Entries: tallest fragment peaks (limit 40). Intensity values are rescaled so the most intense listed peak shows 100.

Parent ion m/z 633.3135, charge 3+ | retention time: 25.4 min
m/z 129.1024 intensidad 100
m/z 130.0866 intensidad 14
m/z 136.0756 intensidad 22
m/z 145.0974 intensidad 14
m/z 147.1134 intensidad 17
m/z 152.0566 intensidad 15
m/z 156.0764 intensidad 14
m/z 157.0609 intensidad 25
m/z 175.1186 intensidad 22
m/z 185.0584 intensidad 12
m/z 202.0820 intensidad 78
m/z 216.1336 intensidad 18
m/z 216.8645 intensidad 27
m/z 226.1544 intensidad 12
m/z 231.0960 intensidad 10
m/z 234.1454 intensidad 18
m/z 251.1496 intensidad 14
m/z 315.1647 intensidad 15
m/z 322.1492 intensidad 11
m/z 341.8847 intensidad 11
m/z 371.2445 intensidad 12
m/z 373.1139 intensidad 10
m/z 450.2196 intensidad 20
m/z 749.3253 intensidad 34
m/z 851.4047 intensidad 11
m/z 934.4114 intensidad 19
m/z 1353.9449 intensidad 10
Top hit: SNLSKPSHINAPSDSESK
ID confidence: 90%
Competing matches: none close
Formula: C78H128N24O31 | Theoretical neutral mass: 1896.9177 Da | Precursor mass error: +0.5 ppm | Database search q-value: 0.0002
Assignments: 129.1024 (y1-H2O) | 130.0866 (y1-NH3) | 147.1134 (y1) | 185.0584 (b2-NH3) | 202.0820 (b2) | 216.1336 (y2-H2O) | 226.1544 (internal-KP) | 234.1454 (y2) | 251.1496 (internal-HI) | 315.1647 (b3) | 322.1492 (internal-PSH) | 450.2196 (y4) | 749.3253 (y7) | 934.4114 (y9)

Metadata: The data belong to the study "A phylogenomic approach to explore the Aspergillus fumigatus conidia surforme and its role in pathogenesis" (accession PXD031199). Trypsin shaving of the conidial surface of four Aspergillus species (A. fumigatus, A. fischeri, A. oerlinghausenensis, A. lentulus) in resting and swollen (4 h germinated) conidia. The aim is to find surface proteins unique to A. fumigatus. Three biological replicates per species. Conditions of this sample: material: conidial surface peptides (trypsin shaving); medium: potato dextrose agar. Proteins were subjected to digestion with trypsin. Instrument = Q Exactive HF.